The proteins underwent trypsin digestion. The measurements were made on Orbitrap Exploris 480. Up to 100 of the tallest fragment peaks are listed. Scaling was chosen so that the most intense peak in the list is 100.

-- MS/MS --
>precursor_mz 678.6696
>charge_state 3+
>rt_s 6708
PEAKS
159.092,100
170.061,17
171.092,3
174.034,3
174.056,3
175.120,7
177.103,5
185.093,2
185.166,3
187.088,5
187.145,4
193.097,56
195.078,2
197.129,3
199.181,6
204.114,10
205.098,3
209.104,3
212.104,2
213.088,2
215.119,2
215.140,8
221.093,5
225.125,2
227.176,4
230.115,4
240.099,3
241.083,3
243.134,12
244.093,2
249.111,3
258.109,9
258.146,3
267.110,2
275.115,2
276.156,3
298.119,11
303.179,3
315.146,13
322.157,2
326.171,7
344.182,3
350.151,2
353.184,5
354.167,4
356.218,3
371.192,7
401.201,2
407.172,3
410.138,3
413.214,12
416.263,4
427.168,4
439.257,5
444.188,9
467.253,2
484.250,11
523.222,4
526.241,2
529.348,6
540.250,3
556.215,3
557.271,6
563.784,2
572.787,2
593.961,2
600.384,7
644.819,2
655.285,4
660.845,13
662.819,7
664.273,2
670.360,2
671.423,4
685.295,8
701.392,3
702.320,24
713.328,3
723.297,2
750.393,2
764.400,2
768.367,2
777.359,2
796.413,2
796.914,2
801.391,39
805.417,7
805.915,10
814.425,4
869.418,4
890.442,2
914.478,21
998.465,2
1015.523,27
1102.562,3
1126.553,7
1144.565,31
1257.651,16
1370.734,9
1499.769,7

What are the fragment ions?
y2 +EK 276.156, y3 +H 413.214, y4 +A 484.250, y5 +W(diox) 702.320, y6 +V 801.391, y6^2 401.201, y7 +L 914.478, y8 +T 1015.523, y9 +E 1144.565, y9^2 572.787, y10 +I 1257.651, y11 +L 1370.734, y12 +E 1499.769, y12^2 750.393, y13^2 +Q 814.425, b2 +GY 221.093, b3 +W 407.172, b5 +QE 664.273, b6 +L 777.359, b7 +I 890.442, y2-18 258.146, y5-17 685.295, y9-18 1126.553, y9-18^2 563.784, y13-18^2 805.417, y13-17^2 805.915, a2 193.097, internal TL-28 187.145, internal TL-18 197.129, internal LI-28 199.181, internal AH 209.104, internal TL 215.140, internal EL-18 225.125, internal LI 227.176, internal QE-28 230.115, internal QE-18 240.099, internal EL 243.134, internal QE 258.109, internal HE 267.110, internal WQ 315.146, internal YW-28 322.157, internal IET-18 326.171, internal IET 344.182, internal YW 350.151, internal QEL-18 353.184, internal ELI 356.218, internal QEL 371.192, internal WQE 444.188, internal VW(diox)AH 526.241, internal W(diox)AHE 556.215, internal WQEL 557.271, W immonium 159.092

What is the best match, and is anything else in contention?
GYWQELIETLVW(diox)AHEK 90%

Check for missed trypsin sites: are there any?
None present.

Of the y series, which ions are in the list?
y2, y3, y4, y5, y6, y7, y8, y9, y10, y11, y12 and y13.

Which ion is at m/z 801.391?
The identity of the m/z 801.391 peak is y6: the last 6 residues (VWAHEK), charge 1+.

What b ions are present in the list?
b2, b3, b5, b6 and b7.